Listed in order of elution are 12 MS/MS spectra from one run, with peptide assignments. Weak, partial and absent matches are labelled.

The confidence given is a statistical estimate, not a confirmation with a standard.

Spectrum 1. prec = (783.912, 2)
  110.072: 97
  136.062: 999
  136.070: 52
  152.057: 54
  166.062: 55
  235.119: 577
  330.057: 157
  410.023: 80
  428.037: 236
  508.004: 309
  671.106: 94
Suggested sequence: HPVGEWNFALLQR
Posterior probability: 0.60
Other possibilities: none of these (prob. 0.40)
Peak identities: b2 (235.119), Imm-H (110.072)

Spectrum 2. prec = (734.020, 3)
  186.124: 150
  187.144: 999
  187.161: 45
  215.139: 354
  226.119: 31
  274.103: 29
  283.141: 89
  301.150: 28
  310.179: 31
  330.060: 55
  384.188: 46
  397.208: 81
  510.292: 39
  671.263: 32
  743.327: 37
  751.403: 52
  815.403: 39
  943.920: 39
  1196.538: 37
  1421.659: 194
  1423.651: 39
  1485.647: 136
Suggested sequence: TIVTDGKPQTDNDTGM[Oxidation]ISYK
Posterior probability: 0.90
Peak identities: y2 (310.179), y3 (397.208), y4 (510.292), y7 (815.403), y13 (1485.647), y13++ (743.327), y17++ (943.920), b2 (215.139), y7-CH4SO (751.403), y11-CH4SO (1196.538), y13-CH4SO (1421.659), a2 (187.144), int(GK) (186.124), int(PQ) (226.119), int(TDG) (274.103), int(DGK) (301.150), int(PQTDND) (671.263)

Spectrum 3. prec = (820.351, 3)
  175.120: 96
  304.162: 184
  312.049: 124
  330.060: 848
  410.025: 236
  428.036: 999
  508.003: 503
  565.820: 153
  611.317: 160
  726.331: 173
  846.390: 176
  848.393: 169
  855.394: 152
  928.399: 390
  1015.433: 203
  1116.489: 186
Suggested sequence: M[Oxidation]VGEHVWTTNGDTSSDDTTYAR
Posterior probability: 0.90
Peak identities: y1 (175.120), y5 (611.317), y6 (726.331), y8 (928.399), y9 (1015.433), y10 (1116.489), b7 (855.394)

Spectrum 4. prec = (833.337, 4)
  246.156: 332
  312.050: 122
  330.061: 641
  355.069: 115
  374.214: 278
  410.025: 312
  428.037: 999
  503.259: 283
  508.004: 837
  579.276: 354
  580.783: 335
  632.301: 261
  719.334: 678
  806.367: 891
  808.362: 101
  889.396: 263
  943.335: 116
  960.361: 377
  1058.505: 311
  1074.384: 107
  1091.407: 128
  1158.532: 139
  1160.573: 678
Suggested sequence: NASNDQSGEGMLGAGTGMDANGNGGNM[Oxidation]SSEEQAR
Posterior probability: 0.30
Other possibilities: NASNDQSGEGMLGAGTGM[Oxidation]DANGNGGNMSSEEQAR (prob. 0.30); none of these (prob. 0.40)
The peaks do not settle the modification site.
Peak identities for the leading candidate: y2 (246.156), y3 (374.214), y4 (503.259), y5 (632.301), y6 (719.334), y7 (806.367), b10 (960.361), b11 (1091.407), y8-CH4SO (889.396), b10-NH3 (943.335), b11-NH3 (1074.384)

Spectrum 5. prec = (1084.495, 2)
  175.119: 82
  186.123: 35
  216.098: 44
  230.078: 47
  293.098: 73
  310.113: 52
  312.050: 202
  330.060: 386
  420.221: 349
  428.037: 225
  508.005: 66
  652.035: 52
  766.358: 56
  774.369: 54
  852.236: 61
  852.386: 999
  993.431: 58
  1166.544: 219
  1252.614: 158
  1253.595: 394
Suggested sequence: DNASNTQALSGGSIPGYDSTGR
Posterior probability: 0.90
Peak identities: y1 (175.119), y4 (420.221), y8 (852.386), y12 (1166.544), b2 (230.078), int(NT) (216.098)

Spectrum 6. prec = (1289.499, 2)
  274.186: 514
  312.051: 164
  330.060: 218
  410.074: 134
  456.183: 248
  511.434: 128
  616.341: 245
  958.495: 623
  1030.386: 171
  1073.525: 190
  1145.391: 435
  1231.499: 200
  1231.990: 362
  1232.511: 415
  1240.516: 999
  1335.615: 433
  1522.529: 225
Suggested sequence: S[Phospho]RDDESENDDFDDNVEGVGEVR
Posterior probability: 0.80
Other possibilities: SRDDES[Phospho]ENDDFDDNVEGVGEVR (prob. 0.10)
The peaks do not settle the modification site.
Peak identities for the leading candidate: y2 (274.186), y6 (616.341), y9 (958.495), y10 (1073.525), y12 (1335.615), b4-H3PO4 (456.183), b10-H3PO4 (1145.391), b13-H3PO4 (1522.529), p-H3PO4++ (1240.516)

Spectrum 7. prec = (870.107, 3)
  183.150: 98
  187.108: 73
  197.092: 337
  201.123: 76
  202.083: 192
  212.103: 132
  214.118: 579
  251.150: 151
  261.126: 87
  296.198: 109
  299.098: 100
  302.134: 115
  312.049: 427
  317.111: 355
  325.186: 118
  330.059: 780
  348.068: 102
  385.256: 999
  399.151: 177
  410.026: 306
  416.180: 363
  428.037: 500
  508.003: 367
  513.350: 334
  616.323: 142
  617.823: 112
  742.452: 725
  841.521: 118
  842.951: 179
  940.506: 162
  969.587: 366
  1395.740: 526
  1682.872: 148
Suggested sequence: VNSDVLTVSTVNS[Phospho]QDQVTQKPLR
Posterior probability: 0.85
Other possibilities: none of these (prob. 0.15)
Peak identities: y3 (385.256), y4 (513.350), y6 (742.452), y7 (841.521), y8 (969.587), b2 (214.118), b4 (416.180), y12-H3PO4 (1395.740), y15-H3PO4 (1682.872), b2-NH3 (197.092), b4-NH3 (399.151), int(VS) (187.108), int(TV) (201.123), int(NS) (202.083), int(NSD-H2O) (299.098), int(SDV) (302.134), int(NSD) (317.111)

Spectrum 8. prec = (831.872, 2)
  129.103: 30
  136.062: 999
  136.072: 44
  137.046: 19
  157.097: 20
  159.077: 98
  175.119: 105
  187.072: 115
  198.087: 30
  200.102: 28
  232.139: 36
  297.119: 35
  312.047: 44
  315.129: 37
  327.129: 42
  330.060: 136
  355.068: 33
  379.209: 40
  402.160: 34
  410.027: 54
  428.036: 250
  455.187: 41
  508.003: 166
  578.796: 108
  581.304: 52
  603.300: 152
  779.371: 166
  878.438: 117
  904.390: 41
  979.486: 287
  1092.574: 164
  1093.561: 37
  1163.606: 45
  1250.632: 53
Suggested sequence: DAQSALTVS[Phospho]ETTFGR
Posterior probability: 0.95
Peak identities: y1 (175.119), y2 (232.139), y3 (379.209), y5 (581.304), b2 (187.072), b3 (315.129), b4 (402.160), y7-H3PO4 (779.371), y8-H3PO4 (878.438), y9-H3PO4 (979.486), y10-H3PO4 (1092.574), y11-H3PO4 (1163.606), y12-H3PO4 (1250.632), b3-H2O (297.119), b5-H2O (455.187), a2 (159.077)

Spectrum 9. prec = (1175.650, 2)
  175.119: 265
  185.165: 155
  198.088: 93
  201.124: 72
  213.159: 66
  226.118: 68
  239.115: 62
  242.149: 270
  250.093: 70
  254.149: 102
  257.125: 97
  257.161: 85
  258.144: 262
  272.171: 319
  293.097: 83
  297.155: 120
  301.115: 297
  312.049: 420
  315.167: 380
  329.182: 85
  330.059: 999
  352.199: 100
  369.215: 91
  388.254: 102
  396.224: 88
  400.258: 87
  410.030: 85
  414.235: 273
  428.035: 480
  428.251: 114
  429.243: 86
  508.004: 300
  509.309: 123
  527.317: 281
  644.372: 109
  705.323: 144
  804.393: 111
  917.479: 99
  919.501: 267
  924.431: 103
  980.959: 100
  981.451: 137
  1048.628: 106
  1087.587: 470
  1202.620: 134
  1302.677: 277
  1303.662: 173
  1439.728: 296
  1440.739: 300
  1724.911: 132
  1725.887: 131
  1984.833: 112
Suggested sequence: IVGSAVVATLHTNPAFQQQLQK
Posterior probability: 0.90
Peak identities: y3 (388.254), y5 (644.372), y7 (919.501), y9 (1087.587), y11 (1302.677), y12 (1439.728), y15 (1724.911), b2 (213.159), b5 (428.251), b6 (527.317), y2-H2O (257.161), y2-NH3 (258.144), b6-H2O (509.309), a2 (185.165), a5 (400.258), int(VGSA) (315.167), int(TLH) (352.199), y12 isotope (1440.739)

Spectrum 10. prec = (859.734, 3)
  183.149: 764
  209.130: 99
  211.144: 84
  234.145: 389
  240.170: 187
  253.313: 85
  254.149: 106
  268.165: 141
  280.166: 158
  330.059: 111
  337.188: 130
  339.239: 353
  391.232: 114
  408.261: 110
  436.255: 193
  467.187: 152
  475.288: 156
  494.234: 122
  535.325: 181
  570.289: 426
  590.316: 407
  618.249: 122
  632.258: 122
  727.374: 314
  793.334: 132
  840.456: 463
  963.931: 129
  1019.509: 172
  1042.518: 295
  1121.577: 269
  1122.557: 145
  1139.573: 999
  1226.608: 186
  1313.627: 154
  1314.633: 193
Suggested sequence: VGPISVGPS[Phospho]GGEFSSPSDLHDQLSK
Posterior probability: 0.65
Other possibilities: VGPIS[Phospho]VGPSGGEFSSPSDLHDQLSK (prob. 0.25)
The peaks do not settle the modification site.
Peak identities for the leading candidate: y2 (234.145), y4 (475.288), y5 (590.316), y6 (727.374), y7 (840.456), y9 (1042.518), y10 (1139.573), y10++ (570.289), y11 (1226.608), y12 (1313.627), b3 (254.149), y10-NH3 (1122.557), b5-H2O (436.255), b6-H2O (535.325), b12-H3PO4 (1019.509), int(PI-CO) (183.149), int(PI) (211.144), int(GPI) (268.165), int(LHDQ) (494.234), y12 isotope (1314.633)

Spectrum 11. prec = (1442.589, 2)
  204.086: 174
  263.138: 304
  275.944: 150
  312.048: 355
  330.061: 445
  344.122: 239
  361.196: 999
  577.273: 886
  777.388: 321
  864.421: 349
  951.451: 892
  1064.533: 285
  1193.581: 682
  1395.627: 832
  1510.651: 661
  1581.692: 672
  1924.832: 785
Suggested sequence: LADNNDDDSPMDADSDELSSSISEWR
Posterior probability: 0.90
Peak identities: y2 (361.196), y4 (577.273), y6 (777.388), y7 (864.421), y8 (951.451), y9 (1064.533), y10 (1193.581), y12 (1395.627), y13 (1510.651), y14 (1581.692), y17 (1924.832), int(DNN) (344.122)

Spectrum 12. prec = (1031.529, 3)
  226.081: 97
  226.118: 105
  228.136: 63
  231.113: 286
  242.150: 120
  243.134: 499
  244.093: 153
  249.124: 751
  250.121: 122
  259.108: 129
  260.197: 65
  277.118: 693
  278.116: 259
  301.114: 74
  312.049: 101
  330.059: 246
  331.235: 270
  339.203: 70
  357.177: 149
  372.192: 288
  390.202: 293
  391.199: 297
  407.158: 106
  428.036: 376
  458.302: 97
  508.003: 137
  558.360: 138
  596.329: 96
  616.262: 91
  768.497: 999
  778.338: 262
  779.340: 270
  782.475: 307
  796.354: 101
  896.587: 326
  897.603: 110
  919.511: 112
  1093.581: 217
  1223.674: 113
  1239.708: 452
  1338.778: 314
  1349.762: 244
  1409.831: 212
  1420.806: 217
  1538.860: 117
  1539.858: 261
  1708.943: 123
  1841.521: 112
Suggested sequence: EFLENYLMTDQGLEAVNNDKPLGAVALK
Posterior probability: 0.90
Peak identities: y2 (260.197), y3 (331.235), y6 (558.360), y8 (768.497), y9 (896.587), y12 (1239.708), y13 (1338.778), y14 (1409.831), y15 (1538.860), y17 (1708.943), b2 (277.118), b3 (390.202), b6 (796.354), b2-H2O (259.108), b3-H2O (372.192), b5-NH3 (616.262), b6-H2O (778.338), a2 (249.124), int(EN-H2O) (226.081), int(GAV) (228.136), int(LGA) (242.150), int(LE) (243.134), int(EN) (244.093), int(NY-CO) (250.121), int(NY) (278.116), int(DQG) (301.114), int(PLGA) (339.203), int(LEN) (357.177), int(NYL) (391.199), int(ENY) (407.158)

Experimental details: The sample is from Klebsiella pneumoniae. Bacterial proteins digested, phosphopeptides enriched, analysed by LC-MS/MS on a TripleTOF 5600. Conditions of this sample: extract: phosphopeptide enrichment. Digested with trypsin. Instrument used: TripleTOF 5600.